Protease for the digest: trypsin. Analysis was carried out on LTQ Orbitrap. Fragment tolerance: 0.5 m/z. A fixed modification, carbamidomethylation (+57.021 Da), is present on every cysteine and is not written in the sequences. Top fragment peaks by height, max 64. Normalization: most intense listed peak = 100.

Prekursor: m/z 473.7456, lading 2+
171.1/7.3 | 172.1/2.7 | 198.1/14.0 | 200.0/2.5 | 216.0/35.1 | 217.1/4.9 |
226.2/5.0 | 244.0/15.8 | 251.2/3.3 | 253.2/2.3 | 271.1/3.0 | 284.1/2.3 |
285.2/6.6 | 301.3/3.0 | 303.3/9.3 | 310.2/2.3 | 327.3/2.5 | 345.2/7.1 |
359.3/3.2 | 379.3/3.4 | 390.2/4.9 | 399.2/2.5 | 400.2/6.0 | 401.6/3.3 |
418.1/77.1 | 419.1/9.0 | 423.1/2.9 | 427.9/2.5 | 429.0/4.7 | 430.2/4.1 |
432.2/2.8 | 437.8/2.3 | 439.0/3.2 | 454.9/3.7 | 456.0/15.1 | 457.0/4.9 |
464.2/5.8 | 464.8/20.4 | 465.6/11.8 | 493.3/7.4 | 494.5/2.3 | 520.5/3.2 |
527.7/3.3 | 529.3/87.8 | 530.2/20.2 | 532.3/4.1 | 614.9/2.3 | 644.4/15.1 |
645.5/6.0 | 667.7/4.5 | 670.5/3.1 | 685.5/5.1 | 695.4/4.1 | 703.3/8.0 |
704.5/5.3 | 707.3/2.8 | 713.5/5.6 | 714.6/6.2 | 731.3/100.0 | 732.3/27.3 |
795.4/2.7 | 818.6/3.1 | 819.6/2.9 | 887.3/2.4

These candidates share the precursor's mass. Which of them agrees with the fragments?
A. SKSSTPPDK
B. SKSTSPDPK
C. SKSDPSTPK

The answer is SKSDPSTPK, option C.

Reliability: almost certain
Interpreted peaks: 198.1 b2-18, 216.0 b2, 226.2 y2-18, 244.0 y2, 285.2 b3-18, 303.3 b3, 327.3 y3-18, 345.2 y3, 400.2 b4-18, 418.1 b4, 419.1 b4 isotope, 432.2 y4, 464.8 parent-18^2+, 529.3 y5, 530.2 y5 isotope, 644.4 y6, 645.5 y6 isotope, 703.3 b7, 731.3 y7, 732.3 y7 isotope